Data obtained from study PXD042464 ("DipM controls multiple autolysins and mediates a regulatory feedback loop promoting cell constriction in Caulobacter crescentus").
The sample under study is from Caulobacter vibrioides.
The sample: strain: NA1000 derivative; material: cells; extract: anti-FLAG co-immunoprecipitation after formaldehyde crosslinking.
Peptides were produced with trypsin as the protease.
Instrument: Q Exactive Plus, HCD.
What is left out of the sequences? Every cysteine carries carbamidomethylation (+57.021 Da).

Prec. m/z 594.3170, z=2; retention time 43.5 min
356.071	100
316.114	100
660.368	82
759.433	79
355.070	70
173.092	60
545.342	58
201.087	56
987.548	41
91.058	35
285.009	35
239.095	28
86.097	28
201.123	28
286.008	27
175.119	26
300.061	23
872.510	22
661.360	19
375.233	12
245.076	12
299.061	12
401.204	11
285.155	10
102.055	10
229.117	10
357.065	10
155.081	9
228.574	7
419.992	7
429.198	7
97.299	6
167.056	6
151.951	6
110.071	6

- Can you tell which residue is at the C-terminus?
  Arginine (R).

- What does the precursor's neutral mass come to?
  1186.619 Da = 2 × (m/z − 1.00728).

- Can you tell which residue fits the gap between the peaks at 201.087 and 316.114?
  The residue matching the gap of 115.027 is aspartate (D), residue mass 115.027.

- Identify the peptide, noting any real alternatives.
  AEDLVDGLSIR
How sure: 99%

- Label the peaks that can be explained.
  316.11 -> b3; 660.37 -> y6; 759.43 -> y7; 173.09 -> a2; 545.34 -> y5; 201.09 -> b2; 987.55 -> y9; 86.10 -> immonium L/I; 201.12 -> internal LS; 175.12 -> y1; 375.23 -> y3; 245.08 -> internal ED; 401.20 -> a4; 102.06 -> immonium E; 229.12 -> internal DL; 429.20 -> b4